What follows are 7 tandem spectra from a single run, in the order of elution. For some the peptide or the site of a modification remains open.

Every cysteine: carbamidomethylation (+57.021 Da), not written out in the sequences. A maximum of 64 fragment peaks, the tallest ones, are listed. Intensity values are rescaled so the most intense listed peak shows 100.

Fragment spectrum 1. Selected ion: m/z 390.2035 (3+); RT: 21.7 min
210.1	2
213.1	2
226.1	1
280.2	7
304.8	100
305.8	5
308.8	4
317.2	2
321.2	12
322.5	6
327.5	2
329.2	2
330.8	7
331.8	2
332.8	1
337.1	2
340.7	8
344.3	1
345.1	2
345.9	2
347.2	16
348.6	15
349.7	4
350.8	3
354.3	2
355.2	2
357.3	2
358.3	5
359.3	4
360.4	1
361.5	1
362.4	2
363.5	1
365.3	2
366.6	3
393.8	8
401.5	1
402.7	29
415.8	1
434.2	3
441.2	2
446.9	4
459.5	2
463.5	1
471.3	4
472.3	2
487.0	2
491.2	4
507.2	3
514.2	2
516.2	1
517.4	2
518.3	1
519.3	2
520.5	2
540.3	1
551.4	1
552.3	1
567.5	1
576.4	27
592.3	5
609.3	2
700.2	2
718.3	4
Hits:
  QVHPDTGISSK (confidence 0.99)
Observed mass: 1167.589 Da
Annotated peaks: 402.7 is y8²⁺ | 347.2 is b3-H2O | 321.2 is y3 | 592.3 is y6 | 471.3 is y9²⁺ | 491.2 is y5 | 354.3 is y7²⁺

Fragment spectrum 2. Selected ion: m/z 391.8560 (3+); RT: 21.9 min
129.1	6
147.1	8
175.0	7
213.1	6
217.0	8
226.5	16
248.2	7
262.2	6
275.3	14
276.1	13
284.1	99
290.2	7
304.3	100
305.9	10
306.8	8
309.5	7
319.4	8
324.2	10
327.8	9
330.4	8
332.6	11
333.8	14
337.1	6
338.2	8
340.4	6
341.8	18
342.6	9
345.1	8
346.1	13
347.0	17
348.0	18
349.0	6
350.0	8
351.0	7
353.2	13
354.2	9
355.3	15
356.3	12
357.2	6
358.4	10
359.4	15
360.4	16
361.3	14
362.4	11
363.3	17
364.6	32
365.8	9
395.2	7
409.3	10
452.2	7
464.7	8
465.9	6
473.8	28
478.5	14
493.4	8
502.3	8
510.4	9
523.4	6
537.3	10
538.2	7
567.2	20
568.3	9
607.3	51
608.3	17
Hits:
  DKHADPDFTK (confidence 0.95)
Observed mass: 1172.546 Da
Annotated peaks: 304.3 is y5²⁺ | 284.1 is b5²⁺ | 607.3 is y5 | 567.2 is b5 | 608.3 is y5 iso1 | 332.6 is b6²⁺ | 568.3 is b5 iso1 | 510.4 is y4 | 147.1 is y1 | 248.2 is y2 | 395.2 is y3 | 452.2 is b4 | 129.1 is y1-H2O

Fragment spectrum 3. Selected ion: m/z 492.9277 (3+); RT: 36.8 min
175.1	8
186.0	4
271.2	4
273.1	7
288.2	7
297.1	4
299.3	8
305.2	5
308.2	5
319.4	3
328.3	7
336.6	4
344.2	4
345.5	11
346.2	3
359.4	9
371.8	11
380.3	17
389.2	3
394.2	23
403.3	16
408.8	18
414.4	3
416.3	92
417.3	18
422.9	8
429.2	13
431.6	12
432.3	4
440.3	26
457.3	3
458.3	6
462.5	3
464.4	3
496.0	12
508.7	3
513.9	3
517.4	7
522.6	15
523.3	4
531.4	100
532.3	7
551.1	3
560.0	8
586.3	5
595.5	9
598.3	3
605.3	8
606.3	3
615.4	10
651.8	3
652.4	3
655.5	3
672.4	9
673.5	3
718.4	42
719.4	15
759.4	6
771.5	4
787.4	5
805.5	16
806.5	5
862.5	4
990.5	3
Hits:
  MRKAEPSYPELR (confidence 0.60)
Observed mass: 1475.761 Da
Annotated peaks: 531.4 is y9²⁺ | 416.3 is b3 | 496.0 is y8²⁺ | 431.6 is y7²⁺ | 595.5 is y10²⁺ or b10²⁺ | 175.1 is y1 | 598.3 is b5-H2O | 990.5 is y8

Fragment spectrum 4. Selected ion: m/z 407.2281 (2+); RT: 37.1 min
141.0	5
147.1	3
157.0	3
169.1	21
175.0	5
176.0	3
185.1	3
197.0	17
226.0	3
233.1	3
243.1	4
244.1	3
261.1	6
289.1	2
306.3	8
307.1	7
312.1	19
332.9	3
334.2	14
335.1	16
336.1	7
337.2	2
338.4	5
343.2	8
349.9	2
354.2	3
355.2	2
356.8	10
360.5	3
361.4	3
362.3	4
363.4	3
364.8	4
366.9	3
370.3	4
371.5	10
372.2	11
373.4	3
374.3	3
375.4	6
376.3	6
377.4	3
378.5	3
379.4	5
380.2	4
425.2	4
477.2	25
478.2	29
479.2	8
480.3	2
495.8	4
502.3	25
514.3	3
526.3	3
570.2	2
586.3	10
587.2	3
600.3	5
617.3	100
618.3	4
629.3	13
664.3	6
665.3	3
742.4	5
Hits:
  VPDQLNK (confidence 0.65)
  VNEPLNK (confidence 0.05)
  VPDINQK (confidence 0.05)
The evidence is split between these peptides.
Observed mass: 812.442 Da
Annotated peaks (best match): 617.3 is y5 | 502.3 is y4 | 169.1 is a2 | 312.1 is b3 | 197.0 is b2 | 261.1 is y2 | 600.3 is y5-NH3 | 618.3 is y5 iso1 | 374.3 is y3 | 147.1 is y1

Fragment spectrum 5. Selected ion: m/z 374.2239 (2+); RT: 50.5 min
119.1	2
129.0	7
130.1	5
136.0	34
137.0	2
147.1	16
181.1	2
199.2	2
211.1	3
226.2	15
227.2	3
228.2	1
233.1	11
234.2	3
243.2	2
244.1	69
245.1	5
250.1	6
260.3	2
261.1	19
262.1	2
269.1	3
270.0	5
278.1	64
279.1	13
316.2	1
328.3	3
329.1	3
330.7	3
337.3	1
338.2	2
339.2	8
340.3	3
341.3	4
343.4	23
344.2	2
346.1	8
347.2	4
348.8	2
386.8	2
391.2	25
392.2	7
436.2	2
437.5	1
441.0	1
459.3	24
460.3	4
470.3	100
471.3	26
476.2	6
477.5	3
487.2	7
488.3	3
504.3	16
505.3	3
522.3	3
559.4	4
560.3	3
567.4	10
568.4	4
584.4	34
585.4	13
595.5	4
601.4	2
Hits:
  SGVILMK (confidence 0.80)
Observed mass: 746.433 Da
Annotated peaks: 470.3 is b5 | 244.1 is b3 | 278.1 is y2 | 471.3 is b5 iso1 | 391.2 is y3 | 261.1 is y2-NH3 | 147.1 is y1 | 504.3 is y4 | 226.2 is b3-H2O | 339.2 is b4-H2O | 487.2 is y4-NH3 | 129.0 is y1-H2O | 392.2 is y3 iso1 | 505.3 is y4 iso1 | 488.3 is y4-NH3 iso1 | 601.4 is b6

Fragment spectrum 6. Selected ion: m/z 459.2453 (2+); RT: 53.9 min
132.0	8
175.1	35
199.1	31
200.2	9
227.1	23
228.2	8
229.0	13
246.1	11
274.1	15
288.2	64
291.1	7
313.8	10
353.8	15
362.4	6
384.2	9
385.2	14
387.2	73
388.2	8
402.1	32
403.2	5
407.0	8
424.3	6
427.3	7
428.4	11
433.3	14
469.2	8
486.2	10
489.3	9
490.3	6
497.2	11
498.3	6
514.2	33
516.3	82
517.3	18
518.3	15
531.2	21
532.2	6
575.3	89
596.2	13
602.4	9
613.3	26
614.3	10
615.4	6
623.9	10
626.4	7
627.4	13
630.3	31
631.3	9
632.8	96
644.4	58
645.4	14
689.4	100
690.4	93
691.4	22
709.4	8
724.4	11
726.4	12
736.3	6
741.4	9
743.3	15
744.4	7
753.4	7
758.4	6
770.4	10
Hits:
  CLLENIR (confidence 0.80)
Observed mass: 916.476 Da
Annotated peaks: 516.3 is b4 | 387.2 is b3 | 288.2 is y2 | 644.4 is y5 | 175.1 is y1 | 402.1 is y3 | 630.3 is b5 | 613.3 is b5-NH3 | 531.2 is y4 | 517.3 is b4 iso1 | 274.1 is b2 | 743.3 is b6 | 385.2 is y3-NH3 | 645.4 is y5 iso1 | 726.4 is b6-NH3 | 246.1 is a2 | 614.3 is b5-NH3 iso1 | 384.2 is y3-H2O | 631.3 is b5 iso1 | 388.2 is b3 iso1 | 744.4 is b6 iso1 | 626.4 is y5-H2O | 532.2 is y4 iso1 | 403.2 is y3 iso1

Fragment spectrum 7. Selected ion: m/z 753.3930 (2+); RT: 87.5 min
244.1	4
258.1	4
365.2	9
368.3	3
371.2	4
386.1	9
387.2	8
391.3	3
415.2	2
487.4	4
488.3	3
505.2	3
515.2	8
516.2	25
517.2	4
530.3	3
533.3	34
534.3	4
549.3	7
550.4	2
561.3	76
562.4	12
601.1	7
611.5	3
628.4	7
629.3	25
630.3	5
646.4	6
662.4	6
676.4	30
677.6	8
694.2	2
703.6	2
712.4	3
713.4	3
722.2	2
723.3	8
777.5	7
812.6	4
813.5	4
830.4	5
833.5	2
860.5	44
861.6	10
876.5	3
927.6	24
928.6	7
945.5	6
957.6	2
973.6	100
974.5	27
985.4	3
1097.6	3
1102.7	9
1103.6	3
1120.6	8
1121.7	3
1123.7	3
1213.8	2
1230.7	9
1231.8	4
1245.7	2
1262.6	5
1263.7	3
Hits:
  ETTTKNNALEKEK (confidence 0.35)
Observed mass: 1504.771 Da
Annotated peaks: 973.6 is b9 | 561.3 is b5 | 860.5 is b8 | 533.3 is y4 | 974.5 is b9 iso1 | 629.3 is y11-H2O²⁺ or y5-NH3 | 927.6 is y8-H2O | 562.4 is b5 iso1 | 861.6 is b8 iso1 | 1102.7 is b10 | 1230.7 is b11 | 628.4 is y5-H2O | 646.4 is y5 | 813.5 is y7-H2O | 534.3 is y4 iso1 | 1231.8 is b11 iso1 | 1103.6 is b10 iso1 | 415.2 is b4-H2O

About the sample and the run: Protein cleavage by trypsin. The instrument was LTQ Orbitrap Velos, and the fragmentation method was CID. Fragment tolerance: 0.5 m/z.